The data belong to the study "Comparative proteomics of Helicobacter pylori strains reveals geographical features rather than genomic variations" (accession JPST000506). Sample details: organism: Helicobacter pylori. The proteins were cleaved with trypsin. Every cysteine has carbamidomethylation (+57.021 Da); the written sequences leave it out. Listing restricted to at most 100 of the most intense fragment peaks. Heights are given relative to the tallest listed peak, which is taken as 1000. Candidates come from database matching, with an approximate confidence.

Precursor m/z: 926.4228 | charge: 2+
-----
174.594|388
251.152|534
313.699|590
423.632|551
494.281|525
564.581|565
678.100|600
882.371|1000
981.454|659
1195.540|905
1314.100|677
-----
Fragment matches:
* 882.371 = y7+
* 981.454 = y8+
* 1195.540 = y10+
What it could be: {"GIEDELDVVEGMQFDR": "toss-up"}
Precursor neutral mass: 1850.831 Da